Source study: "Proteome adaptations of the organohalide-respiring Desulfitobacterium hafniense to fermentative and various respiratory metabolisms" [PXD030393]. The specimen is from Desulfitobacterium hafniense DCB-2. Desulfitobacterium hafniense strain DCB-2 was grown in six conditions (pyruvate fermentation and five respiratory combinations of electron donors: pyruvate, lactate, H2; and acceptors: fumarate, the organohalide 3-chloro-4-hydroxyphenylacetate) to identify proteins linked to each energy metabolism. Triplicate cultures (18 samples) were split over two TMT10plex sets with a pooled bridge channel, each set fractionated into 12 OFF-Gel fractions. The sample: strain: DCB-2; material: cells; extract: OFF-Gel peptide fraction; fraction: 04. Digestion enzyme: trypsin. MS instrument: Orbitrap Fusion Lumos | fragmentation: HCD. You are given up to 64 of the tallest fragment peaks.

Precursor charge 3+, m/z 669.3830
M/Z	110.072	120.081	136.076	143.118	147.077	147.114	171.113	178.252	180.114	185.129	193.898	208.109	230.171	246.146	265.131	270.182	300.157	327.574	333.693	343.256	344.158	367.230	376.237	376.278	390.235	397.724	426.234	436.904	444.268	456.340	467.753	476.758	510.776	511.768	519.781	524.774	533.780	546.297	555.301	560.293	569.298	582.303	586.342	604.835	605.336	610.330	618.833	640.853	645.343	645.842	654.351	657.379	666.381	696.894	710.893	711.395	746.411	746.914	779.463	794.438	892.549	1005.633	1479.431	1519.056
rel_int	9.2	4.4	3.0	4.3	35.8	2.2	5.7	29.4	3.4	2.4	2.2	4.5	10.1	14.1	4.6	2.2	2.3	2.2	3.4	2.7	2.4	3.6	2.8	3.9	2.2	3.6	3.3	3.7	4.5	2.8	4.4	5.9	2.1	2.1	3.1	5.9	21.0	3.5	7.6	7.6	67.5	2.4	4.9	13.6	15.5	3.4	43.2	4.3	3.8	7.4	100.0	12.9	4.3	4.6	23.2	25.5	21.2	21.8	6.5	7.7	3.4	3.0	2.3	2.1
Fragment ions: imm H at 110.072, int(AV-CO) at 143.118, y1 at 147.077, int(AV) at 171.113, int(AI) at 185.129, cleaved tag at 230.171, y2 at 246.146, int(AVV) at 270.182, y3-NH3 at 300.157, int(GTNA) at 344.158, b6++ at 397.724, b7++ at 426.234, b2 at 444.268, b8-H2O++ at 467.753, b8++ at 476.758, b9-H2O++ at 524.774, b9++ at 533.780, b10-H2O++ at 560.293, b10++ at 569.298, b4 at 586.342, b11++ at 618.833, b12-H2O++ at 645.343, b12-NH3++ at 645.842, b12++ at 654.351, b5 at 657.379, y14-H2O++ at 666.381, b13++ at 710.893, b13++ isotope at 711.395, b14++ at 746.411, b14++ isotope at 746.914, b6 at 794.438
Top hit: [TMT6plex]-VDAAAHGTNAVAIAVVAVQ [near certain]
Mods: a TMT 6/10/11-plex tag on the N-terminus
Chemical formula: C85[13C]4H149N24[15N]O27
Precursor mass error: +5.6 ppm
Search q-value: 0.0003
Protein: Uncharacterized protein (Dhaf_3720, B8FRH6)
Location: 41-59
Precursor neutral mass: 2005.127 Da
Peptide ends: one end was not made by the enzyme